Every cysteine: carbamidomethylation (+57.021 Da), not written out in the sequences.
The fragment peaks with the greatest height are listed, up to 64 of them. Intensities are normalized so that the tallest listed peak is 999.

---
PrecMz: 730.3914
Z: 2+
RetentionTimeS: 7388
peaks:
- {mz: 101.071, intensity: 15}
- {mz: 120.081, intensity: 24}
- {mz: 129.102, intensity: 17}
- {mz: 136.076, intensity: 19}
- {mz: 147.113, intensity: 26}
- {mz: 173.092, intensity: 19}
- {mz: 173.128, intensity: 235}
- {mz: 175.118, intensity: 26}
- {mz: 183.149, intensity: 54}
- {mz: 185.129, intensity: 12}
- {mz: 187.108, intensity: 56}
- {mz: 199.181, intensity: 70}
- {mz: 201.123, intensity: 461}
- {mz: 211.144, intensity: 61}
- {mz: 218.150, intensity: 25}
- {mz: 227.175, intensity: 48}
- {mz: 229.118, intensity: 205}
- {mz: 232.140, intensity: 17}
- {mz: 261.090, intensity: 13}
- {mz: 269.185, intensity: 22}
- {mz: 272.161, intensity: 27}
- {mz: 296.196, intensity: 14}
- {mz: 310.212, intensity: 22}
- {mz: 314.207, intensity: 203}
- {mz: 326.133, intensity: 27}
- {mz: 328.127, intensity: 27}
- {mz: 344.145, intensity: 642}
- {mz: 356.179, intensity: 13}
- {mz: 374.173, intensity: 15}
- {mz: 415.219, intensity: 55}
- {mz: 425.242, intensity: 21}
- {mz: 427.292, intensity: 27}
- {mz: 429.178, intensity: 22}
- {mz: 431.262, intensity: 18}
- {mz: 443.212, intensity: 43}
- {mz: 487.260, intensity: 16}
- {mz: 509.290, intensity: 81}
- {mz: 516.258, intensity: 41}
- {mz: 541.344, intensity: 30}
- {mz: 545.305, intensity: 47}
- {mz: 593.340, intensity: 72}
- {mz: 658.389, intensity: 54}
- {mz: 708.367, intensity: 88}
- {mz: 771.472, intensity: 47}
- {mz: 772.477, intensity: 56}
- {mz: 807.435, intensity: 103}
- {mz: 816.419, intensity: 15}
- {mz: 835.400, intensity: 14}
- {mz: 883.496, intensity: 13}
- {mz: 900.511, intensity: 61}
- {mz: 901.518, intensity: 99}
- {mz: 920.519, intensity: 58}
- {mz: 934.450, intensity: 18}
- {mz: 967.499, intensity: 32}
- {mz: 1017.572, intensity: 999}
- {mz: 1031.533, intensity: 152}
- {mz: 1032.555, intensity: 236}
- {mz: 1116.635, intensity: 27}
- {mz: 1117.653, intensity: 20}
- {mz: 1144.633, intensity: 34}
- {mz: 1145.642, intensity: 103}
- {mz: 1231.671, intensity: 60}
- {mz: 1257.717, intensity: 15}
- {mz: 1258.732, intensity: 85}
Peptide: DLDVPLVDAYLAR [0.50]; else DIDVPLVDAYLAR [0.50]
Fragment assignments under the best match:
y1 175.12
y5 593.34
y6 708.37
y7 807.44
y8 920.52
y9 1017.57
y9^2 509.29
y10 1116.64
y11 1231.67
b2 229.12
b3 344.15
b4 443.21
b3-H2O 326.13
a2 201.12
a4 415.22
internal PL-CO 183.15
internal LA 185.13
internal PL 211.14
internal VPL 310.21
internal LDVP 425.24
imm(Y) 136.08
Probable co-eluting peptide: TVLIMELINNVAK, charge 2, m/z 729.42; its peaks: y1 147.11, y2 218.15, b3 314.21, b4 427.29, y4 431.26, y5 545.31, y6 658.39, y7 771.47, y8 900.51, y10 1144.63, y11 1257.72

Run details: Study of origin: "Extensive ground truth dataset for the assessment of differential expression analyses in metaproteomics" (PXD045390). Enzyme: trypsin. Measured on Orbitrap Exploris 480 (HCD).